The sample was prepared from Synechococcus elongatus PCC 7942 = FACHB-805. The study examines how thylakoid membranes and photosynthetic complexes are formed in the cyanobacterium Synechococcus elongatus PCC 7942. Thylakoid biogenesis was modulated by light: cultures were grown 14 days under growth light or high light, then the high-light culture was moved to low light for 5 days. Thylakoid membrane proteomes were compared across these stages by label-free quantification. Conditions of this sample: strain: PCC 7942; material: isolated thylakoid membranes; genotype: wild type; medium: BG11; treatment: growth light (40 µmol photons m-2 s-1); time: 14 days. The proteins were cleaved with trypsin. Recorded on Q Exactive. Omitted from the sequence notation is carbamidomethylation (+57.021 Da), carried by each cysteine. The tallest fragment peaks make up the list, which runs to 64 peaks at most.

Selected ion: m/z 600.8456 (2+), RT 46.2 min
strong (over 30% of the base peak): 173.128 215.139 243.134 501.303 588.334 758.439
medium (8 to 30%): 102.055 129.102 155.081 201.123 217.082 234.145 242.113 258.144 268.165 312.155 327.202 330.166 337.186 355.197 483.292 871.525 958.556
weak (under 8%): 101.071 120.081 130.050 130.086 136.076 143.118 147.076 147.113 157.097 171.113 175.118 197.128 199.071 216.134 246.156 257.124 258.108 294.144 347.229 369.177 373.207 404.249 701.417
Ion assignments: y_1 +K 147.11, y_2 +S 234.15, y_3 +L 347.23, y_4 +G 404.25, y_5 +P 501.30, y_6 +S 588.33, y_7 +L 701.42, y_8 +G 758.44, y_9 +L 871.53, y_10 +S 958.56, b_2 +LE 243.13, b_3 +S 330.17, y_1-H2O 129.10, y_1-NH3 130.09, y_2-H2O 216.13, y_5-H2O 483.29, b_3-H2O 312.16, a_2 215.14, int LG-CO 143.12, int PG 155.08, int LG 171.11, int SL-CO 173.13, int ES-H2O 199.07, int SL 201.12, int ES 217.08, int SPG 242.11, int SLG 258.14, int PGL 268.17, int GLSP 355.20, Imm-E 102.06
Top candidate: LESLGLSPGLSK, 99%
Explained intensity: 89%
Backbone bonds with an ion: 10 of 11
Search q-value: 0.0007
Protein: NAD(P)H-quinone oxidoreductase subunit 1 (ndhA, Q31NJ6)
Organism: Synechococcus elongatus
Observed mass: 1199.677 Da
Cleavage: one end was not made by the enzyme
Stretches of unproven order: L1-E2